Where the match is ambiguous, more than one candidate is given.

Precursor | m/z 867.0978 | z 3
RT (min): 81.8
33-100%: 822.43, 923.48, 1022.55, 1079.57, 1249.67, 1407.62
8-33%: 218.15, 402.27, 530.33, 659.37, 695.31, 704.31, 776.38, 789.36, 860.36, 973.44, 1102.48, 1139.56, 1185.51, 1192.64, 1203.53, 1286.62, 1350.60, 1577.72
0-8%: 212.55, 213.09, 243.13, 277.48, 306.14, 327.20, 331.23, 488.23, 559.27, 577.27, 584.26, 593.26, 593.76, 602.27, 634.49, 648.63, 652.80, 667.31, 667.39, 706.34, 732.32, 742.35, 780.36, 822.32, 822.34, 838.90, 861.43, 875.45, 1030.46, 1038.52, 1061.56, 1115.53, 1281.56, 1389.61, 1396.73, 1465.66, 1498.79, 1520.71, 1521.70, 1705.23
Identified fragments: 218.15 = y2; 331.23 = y3; 402.27 = y4; 530.33 = y5; 659.37 = y6; 822.43 = y7; 923.48 = y8; 1022.55 = y9; 1079.57 = y10; 1192.64 = y11; 1249.67 = y12; 1396.73 = y13; 488.23 = b4; 559.27 = b5; 860.36 = b8; 973.44 = b9; 1102.48 = b10; 1203.53 = b11; 602.27 = b11^2; 1350.60 = b12; 1407.62 = b13; 704.31 = b13^2; 1520.71 = b14; 1577.72 = b15; 789.36 = b15^2; 838.90 = b16^2; 1061.56 = y10-H2O; 1185.51 = b11-H2O; 593.26 = b11-H2O^2; 1389.61 = b13-H2O; 695.31 = b13-H2O^2; 780.36 = b15-H2O^2; 243.13 = int(EI); 306.14 = int(TFG); 327.20 = int(GLGV); 593.76 = b11-H2O^2 isotope; 1521.70 = b14 isotope
Interpretation: KTEEAGDEIETFGLGVTYEQALAK
Assignment confidence: 99%
Not ruled out: none in contention
Formula: C114H179N27O42
Calculated mass: 2598.2701 Da
Bond coverage: 17 of 23
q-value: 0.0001
From protein: Microtubule-associated protein 2 (MAP2, P11137)
Protein positions: 979-1002
Neutral mass: 2598.272 Da
Order not shown by the fragments: K1-E4, G6-E8, A23-K24

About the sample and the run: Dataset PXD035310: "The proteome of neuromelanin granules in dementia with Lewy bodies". The biological source of the sample is Homo sapiens. Exploratory study of the proteome of neuromelanin granules and the surrounding substantia nigra tissue, isolated by laser microdissection from post-mortem brains of dementia with Lewy bodies cases and healthy controls. Global label-free data-dependent proteomics was validated by targeted parallel reaction monitoring. Digestion was done with trypsin. How were the spectra acquired? On Orbitrap Fusion Lumos, using HCD.